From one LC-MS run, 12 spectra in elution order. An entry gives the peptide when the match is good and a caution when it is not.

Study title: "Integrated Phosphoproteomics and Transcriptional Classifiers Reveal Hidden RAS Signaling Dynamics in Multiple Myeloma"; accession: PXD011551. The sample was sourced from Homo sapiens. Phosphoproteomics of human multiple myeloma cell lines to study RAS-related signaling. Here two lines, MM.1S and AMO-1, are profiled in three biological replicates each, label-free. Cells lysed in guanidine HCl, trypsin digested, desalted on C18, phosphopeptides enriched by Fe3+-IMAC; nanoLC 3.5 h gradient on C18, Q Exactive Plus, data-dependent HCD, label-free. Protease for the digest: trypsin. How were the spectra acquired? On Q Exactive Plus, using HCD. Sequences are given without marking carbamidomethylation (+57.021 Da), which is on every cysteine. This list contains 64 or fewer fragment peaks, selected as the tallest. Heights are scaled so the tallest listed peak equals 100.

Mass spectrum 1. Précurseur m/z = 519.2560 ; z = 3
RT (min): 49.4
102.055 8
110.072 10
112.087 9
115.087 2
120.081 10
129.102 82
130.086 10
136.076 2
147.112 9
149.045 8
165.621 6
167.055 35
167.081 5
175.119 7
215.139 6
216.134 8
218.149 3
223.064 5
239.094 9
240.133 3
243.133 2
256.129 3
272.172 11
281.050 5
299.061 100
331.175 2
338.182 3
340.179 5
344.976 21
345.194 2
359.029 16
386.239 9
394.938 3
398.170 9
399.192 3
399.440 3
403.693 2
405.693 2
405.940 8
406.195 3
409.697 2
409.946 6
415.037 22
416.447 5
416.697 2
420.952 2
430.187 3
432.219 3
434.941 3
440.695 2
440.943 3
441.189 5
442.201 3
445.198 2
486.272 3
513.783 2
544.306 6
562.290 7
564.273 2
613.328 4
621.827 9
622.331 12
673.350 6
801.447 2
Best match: SKFS(ph)PQKEASPAAK
Est. probability: 0.90
Other candidates: none close
Annotated peaks:
- immonium E, 102.055
- immonium F, 120.081
- y1-H2O+, 129.102
- y1-NH3+, 130.086
- y1+, 147.112
- b2+, 216.134
- y2+, 218.149
- b3-H2O+, 345.194
- y4+, 386.239
- b4-H3PO4+, 432.219
- b7++, 442.201
- y10++, 513.783
- y6+, 544.306
- y12-H3PO4++, 621.827
- y12-H3PO4++ 13C, 622.331
- y7+, 673.350
- y8+, 801.447

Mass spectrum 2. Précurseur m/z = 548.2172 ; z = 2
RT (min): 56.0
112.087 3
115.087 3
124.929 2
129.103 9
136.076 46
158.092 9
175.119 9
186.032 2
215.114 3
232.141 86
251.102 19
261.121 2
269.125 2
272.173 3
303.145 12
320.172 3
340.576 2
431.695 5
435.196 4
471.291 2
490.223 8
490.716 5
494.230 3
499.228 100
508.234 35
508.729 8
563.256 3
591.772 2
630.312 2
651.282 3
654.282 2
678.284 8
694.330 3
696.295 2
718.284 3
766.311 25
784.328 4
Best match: YRDS(ph)FDGR
Est. probability: 0.99
Other candidates: none close
Annotated peaks:
- immonium R-NH3, 112.087
- immonium Y, 136.076
- y1-NH3+, 158.092
- y1+, 175.119
- y2-NH3+, 215.114
- y2+, 232.141
- b2-NH3+, 303.145
- b2+, 320.172
- b3+, 435.196
- p-H3PO4++, 499.228
- y5-H3PO4+, 563.256
- y6-H3PO4+, 678.284
- b6-H3PO4+, 766.311

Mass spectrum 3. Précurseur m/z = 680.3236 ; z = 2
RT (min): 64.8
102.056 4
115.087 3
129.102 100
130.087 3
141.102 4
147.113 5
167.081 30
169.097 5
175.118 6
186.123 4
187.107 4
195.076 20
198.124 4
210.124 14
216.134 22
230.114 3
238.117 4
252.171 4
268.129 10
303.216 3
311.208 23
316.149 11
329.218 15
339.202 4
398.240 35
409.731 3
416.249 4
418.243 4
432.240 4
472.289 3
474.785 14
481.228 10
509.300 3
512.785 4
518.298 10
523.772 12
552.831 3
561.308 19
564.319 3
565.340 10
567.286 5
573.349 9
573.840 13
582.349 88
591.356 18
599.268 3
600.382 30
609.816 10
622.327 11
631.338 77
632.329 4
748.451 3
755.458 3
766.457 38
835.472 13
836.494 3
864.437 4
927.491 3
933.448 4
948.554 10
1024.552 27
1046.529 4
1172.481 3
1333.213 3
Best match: SKLS(ph)PS(ph)PSLRK
Est. probability: 0.99
Other candidates: none close
Annotated peaks:
- y1-H2O+, 129.102
- y1-NH3+, 130.087
- y1+, 147.113
- b2-H2O+, 198.124
- b2+, 216.134
- y2+, 303.216
- b3-H2O+, 311.208
- b3+, 329.218
- b4-H3PO4+, 398.240
- y9-H3PO4++, 523.772
- y5+, 600.382
- p-H3PO4++, 631.338
- y7-H3PO4+, 766.457
- y7+, 864.437
- y8-H3PO4+, 933.448
- y9-H3PO4+, 1046.529

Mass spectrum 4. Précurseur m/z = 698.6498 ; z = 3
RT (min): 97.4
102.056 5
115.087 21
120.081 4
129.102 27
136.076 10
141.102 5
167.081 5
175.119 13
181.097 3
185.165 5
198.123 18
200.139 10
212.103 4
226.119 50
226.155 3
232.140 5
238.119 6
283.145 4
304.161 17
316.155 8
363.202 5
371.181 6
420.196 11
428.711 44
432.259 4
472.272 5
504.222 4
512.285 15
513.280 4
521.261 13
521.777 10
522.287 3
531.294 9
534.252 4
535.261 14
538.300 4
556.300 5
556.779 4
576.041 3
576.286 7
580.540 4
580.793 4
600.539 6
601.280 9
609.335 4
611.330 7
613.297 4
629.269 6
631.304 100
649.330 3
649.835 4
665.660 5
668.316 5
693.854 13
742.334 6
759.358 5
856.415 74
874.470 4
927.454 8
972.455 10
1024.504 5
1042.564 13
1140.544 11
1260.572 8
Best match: AKTQT(ph)PPVS(ph)PAPQPTEER
Est. probability: 0.85
Other candidates: AKT(ph)QTPPVS(ph)PAPQPTEER, 0.10
Annotated peaks (top candidate):
- immonium E, 102.056
- y1+, 175.119
- int(PQ-CO), 198.123
- b2+, 200.139
- int(PQ), 226.119
- y2+, 304.161
- y5++, 316.155
- y6-H2O++, 371.181
- y7-NH3++, 420.196
- y7++, 428.711
- b5-H3PO4+, 512.285
- y4+, 534.252
- b10-H3PO4++, 535.261
- b6-H3PO4+, 609.335
- y5-H2O+, 613.297
- int(PPVS(ph)PA), 629.269
- y5+, 631.304
- y13-H3PO4++, 693.854
- y6-NH3+, 742.334
- y6+, 759.358
- y7+, 856.415
- y8+, 927.454
- b9-H3PO4+, 972.455
- y9+, 1024.504
- b11-H3PO4+, 1140.544

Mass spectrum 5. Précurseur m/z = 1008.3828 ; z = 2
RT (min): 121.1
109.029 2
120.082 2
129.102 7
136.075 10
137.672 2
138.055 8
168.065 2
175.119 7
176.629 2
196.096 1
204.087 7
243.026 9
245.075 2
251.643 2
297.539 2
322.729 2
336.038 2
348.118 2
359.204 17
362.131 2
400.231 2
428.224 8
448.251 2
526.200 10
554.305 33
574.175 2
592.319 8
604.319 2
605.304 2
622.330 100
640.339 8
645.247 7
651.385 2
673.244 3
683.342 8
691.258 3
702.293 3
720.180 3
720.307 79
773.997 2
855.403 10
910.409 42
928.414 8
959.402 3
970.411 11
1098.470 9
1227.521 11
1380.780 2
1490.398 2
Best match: EDYDS(ph)VEQDGDEPGPQR
Est. probability: 0.90
Other candidates: EDY(ph)DSVEQDGDEPGPQR, 0.05
Annotated peaks (top candidate):
- immonium Y, 136.075
- y1+, 175.119
- b2+, 245.075
- y3+, 400.231
- y5+, 554.305
- y6+, 683.342
- b6-H3PO4+, 691.258
- y8+, 855.403
- p-H3PO4++, 959.402
- y9+, 970.411
- y10+, 1098.470
- y11+, 1227.521

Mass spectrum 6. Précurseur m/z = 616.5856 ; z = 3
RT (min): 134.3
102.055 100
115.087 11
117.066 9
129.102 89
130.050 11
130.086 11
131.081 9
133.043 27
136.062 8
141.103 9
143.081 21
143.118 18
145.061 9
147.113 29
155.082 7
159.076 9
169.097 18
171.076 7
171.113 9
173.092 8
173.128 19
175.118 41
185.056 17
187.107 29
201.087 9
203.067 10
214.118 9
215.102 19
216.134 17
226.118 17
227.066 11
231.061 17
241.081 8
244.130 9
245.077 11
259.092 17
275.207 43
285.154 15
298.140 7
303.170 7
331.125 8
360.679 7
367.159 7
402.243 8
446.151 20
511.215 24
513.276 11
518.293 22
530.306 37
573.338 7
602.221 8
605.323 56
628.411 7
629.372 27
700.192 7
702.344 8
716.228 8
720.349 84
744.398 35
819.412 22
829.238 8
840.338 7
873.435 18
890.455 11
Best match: SGCS(ph)DLEEAVDSGADKK
Est. probability: 0.80
Other candidates: S(ph)GCSDLEEAVDSGADKK, 0.15
Annotated peaks (top candidate):
- immonium E, 102.055
- a2+, 117.066
- y1-H2O+, 129.102
- y1-NH3+, 130.086
- immonium C(cam), 133.043
- b2+, 145.061
- y1+, 147.113
- y3-NH3++, 187.107
- y2+, 275.207
- y6++, 303.170
- int(DSGA), 331.125
- y7++, 360.679
- y5+, 518.293
- b6-H3PO4+, 602.221
- y6+, 605.323
- b6+, 700.192
- y7-H2O+, 702.344
- y7+, 720.349
- y8+, 819.412
- b7+, 829.238
- y9-NH3+, 873.435
- y9+, 890.455

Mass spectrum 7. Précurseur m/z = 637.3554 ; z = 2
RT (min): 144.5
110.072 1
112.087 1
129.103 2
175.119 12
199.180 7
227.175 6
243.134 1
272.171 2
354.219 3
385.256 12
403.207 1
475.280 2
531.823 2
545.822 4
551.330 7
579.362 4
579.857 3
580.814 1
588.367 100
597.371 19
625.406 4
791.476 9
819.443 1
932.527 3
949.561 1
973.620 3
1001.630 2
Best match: LLLERPS(ph)PIR
Est. probability: 0.99
Other candidates: none close
Annotated peaks:
- immonium R-NH3, 112.087
- y1+, 175.119
- a2+, 199.180
- b2+, 227.175
- int(LE), 243.134
- y6-H3PO4++, 354.219
- y3+, 385.256
- y6++, 403.207
- y8-H3PO4++, 475.280
- y9-H3PO4++, 531.823
- y5-H3PO4+, 551.330
- y9++, 580.814
- p-H3PO4++, 588.367
- b5+, 625.406
- b7-H3PO4+, 791.476
- y8-H3PO4+, 949.561

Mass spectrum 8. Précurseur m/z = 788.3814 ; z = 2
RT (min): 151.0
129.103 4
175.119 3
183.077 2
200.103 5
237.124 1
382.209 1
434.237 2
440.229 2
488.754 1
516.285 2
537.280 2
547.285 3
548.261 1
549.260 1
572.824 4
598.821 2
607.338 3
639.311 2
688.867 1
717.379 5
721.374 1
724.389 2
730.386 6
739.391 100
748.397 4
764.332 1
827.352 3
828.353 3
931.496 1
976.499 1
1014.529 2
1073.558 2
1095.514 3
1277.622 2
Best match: TYS(ph)LGSALRPSTSR
Est. probability: 0.90
Other candidates: none close
Annotated peaks:
- y1+, 175.119
- a2+, 237.124
- y10++, 516.285
- y5+, 547.285
- y11++, 572.824
- y12-H3PO4++, 607.338
- y13-H3PO4++, 688.867
- p-H3PO4++, 739.391
- b9-H3PO4+, 931.496
- y10-NH3+, 1014.529

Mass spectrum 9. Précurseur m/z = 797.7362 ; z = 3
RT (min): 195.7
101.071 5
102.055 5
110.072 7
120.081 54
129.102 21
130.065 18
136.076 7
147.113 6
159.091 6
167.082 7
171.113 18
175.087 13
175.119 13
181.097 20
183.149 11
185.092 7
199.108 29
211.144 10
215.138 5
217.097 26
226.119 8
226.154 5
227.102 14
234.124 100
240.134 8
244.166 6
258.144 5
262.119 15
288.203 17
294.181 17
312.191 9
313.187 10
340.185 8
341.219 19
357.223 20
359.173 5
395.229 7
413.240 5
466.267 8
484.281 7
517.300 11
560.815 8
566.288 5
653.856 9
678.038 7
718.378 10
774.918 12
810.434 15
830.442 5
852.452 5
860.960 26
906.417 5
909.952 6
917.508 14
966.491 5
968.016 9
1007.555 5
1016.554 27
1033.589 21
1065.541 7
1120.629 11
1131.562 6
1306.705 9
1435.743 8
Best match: NFPTITALEWSPSHNLKS(ph)LR
Est. probability: 0.95
Other candidates: NFPTITALEWSPS(ph)HNLKSLR, 0.05
Annotated peaks (top candidate):
- immonium E, 102.055
- immonium H, 110.072
- immonium F, 120.081
- immonium W, 159.091
- int(SP-H2O), 167.082
- int(PT-CO), 171.113
- y1+, 175.119
- int(PT-H2O), 181.097
- int(SP), 185.092
- int(PT), 199.108
- int(TI), 215.138
- a2+, 234.124
- b2+, 262.119
- y2+, 288.203
- int(PTI-H2O), 294.181
- int(PTI), 312.191
- y5-NH3++, 340.185
- y3-H3PO4+, 357.223
- b3+, 359.173
- int(PTIT), 413.240
- int(PTITA), 484.281
- y9-H3PO4++, 517.300
- y10-H3PO4++, 560.815
- y9++, 566.288
- y11-H3PO4++, 653.856
- y12-H3PO4++, 718.378
- y13-H3PO4++, 774.918
- y15-H3PO4++, 860.960
- y15++, 909.952
- y16-H3PO4++, 917.508
- y16++, 966.491
- y18-H3PO4++, 1016.554
- y9-H3PO4+, 1033.589
- y18++, 1065.541
- y10-H3PO4+, 1120.629
- y9+, 1131.562
- y11-H3PO4+, 1306.705
- y12-H3PO4+, 1435.743

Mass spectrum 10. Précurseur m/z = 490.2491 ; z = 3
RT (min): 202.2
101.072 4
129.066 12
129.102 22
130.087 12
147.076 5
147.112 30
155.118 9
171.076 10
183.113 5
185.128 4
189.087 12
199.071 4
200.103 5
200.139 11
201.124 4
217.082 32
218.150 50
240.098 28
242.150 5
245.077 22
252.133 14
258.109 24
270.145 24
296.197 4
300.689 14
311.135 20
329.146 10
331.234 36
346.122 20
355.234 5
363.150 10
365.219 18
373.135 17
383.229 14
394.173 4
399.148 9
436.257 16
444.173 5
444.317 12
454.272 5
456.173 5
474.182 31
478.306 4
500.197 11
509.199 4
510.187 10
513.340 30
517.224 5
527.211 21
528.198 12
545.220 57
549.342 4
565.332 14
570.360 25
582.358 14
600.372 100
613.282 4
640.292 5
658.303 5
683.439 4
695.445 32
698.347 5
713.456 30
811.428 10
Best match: TDEQALLSS(ph)ILAK
Est. probability: 0.85
Other candidates: TDEQALLS(ph)SILAK, 0.15
Annotated peaks (top candidate):
- immonium Q, 101.072
- y1-H2O+, 129.102
- y1-NH3+, 130.087
- y1+, 147.112
- int(AL), 185.128
- a2+, 189.087
- b2-H2O+, 199.071
- int(QA), 200.103
- y2-H2O+, 200.139
- y2-NH3+, 201.124
- b2+, 217.082
- y2+, 218.150
- int(EQ-H2O), 240.098
- int(DE), 245.077
- int(EQ), 258.109
- y6-H3PO4++, 300.689
- int(EQA-H2O), 311.135
- int(EQA), 329.146
- y3+, 331.234
- b3+, 346.122
- int(DEQ), 373.135
- int(S(ph)IL), 394.173
- int(DEQA), 444.173
- y4+, 444.317
- b4-H2O+, 456.173
- b4+, 474.182
- y5-H3PO4+, 513.340
- a5+, 517.224
- b5-H2O+, 527.211
- b5-NH3+, 528.198
- b5+, 545.220
- y6-H3PO4+, 600.372
- b6-H2O+, 640.292
- b6+, 658.303
- y6+, 698.347
- y7-H3PO4+, 713.456
- y7+, 811.428

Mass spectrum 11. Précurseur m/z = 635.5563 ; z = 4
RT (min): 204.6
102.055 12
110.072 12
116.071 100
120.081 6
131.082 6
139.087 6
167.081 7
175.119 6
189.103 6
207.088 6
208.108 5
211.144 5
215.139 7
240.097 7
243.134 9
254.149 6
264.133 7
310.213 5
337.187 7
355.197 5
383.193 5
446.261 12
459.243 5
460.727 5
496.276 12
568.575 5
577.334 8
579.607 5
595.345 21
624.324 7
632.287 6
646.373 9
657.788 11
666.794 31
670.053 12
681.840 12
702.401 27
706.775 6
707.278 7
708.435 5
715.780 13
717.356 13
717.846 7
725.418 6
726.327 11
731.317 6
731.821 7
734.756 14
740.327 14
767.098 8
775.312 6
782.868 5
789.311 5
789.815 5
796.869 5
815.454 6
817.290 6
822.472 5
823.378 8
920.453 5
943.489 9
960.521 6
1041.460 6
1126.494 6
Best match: TPSPLVLEGTIEQSS(ph)PPLS(ph)PTTK
Est. probability: 0.55
Other candidates: TPSPLVLEGTIEQS(ph)SPPLS(ph)PTTK, 0.20; TPSPLVLEGT(ph)IEQSSPPLS(ph)PTTK, 0.10; something unlisted, 0.15
Annotated peaks (top candidate):
- immonium E, 102.055
- y2-NH3++, 116.071
- int(PLV), 310.213
- a4+, 355.197
- b4+, 383.193
- y4+, 446.261
- y8++, 460.727
- b5+, 496.276
- b6-H2O+, 577.334
- b6+, 595.345
- b7+, 708.435
- y7-H3PO4+, 725.418
- y8-H3PO4+, 822.472
- y8+, 920.453

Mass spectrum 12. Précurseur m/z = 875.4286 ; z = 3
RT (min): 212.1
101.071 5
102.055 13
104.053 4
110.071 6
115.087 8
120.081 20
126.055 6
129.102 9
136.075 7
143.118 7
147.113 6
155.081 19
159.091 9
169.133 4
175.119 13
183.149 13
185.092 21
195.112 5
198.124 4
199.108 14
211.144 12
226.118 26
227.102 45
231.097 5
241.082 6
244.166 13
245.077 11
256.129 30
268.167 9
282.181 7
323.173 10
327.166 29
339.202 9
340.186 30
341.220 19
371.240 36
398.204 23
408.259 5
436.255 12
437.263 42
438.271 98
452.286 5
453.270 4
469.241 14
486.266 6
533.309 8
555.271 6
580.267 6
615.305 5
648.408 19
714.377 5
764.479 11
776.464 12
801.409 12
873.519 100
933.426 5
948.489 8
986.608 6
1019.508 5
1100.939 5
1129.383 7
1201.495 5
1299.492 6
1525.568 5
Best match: GIPLATGDT(ph)S(ph)PEPELLPGAPLPPPK
Est. probability: 0.45
Other candidates: GIPLAT(ph)GDTS(ph)PEPELLPGAPLPPPK, 0.45; GIPLAT(ph)GDT(ph)SPEPELLPGAPLPPPK, 0.05
Annotated peaks (top candidate):
- immonium E, 102.055
- y1-H2O+, 129.102
- a2+, 143.118
- y1+, 147.113
- int(PGA), 226.118
- y2+, 244.166
- b3+, 268.167
- int(PLA), 282.181
- int(PGAP), 323.173
- int(LPGA), 339.202
- int(PEL), 340.186
- y3+, 341.220
- int(PGAPL), 436.255
- y9++, 437.263
- y4+, 438.271
- b5+, 452.286
- int(PELL), 453.270
- int(PGAPLP), 533.309
- y6+, 648.408
- y8+, 776.464
- y9+, 873.519
- y10+, 986.608
- b12+, 1299.492